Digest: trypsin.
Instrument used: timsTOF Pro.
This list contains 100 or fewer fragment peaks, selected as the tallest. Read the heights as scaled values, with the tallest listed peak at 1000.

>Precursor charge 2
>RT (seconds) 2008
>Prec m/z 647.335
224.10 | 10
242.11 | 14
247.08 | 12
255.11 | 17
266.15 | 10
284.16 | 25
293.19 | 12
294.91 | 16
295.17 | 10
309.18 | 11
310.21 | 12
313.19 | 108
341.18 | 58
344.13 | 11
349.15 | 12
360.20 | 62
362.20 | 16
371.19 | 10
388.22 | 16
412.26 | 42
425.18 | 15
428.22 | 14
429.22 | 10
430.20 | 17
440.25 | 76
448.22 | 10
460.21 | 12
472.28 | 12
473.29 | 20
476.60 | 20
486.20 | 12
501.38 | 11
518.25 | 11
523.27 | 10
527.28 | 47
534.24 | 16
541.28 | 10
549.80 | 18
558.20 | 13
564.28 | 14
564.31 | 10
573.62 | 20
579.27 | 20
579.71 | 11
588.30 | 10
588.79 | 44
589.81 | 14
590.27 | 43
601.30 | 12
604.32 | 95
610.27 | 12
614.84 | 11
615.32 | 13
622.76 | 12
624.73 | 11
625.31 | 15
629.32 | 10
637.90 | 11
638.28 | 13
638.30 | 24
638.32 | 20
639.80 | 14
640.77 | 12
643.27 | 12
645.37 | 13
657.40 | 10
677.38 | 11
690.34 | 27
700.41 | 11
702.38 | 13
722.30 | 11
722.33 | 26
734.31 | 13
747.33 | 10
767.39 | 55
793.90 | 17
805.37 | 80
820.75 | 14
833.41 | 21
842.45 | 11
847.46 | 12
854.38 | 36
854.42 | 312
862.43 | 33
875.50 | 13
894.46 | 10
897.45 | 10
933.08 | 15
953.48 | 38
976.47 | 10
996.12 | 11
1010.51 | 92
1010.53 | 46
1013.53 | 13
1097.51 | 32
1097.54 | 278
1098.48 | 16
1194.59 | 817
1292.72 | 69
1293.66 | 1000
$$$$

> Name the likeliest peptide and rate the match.
VPSGVSYMLANR
P(correct): 99%

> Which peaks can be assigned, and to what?
ion	m/z
parent	1293.66
y11	1194.59
y7	854.42
y10	1097.54
a4	313.19
y5	604.32
y9	1010.51
b5	440.25
y3	360.20
b4	341.18
y6	767.39
b6	527.28
y11-H2O 2+	588.79
a5	412.26
y8	953.48
b7	690.34
b3	284.16
parent-H2O 2+	638.32
y4	473.29
b3-H2O	266.15

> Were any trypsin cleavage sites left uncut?
Zero.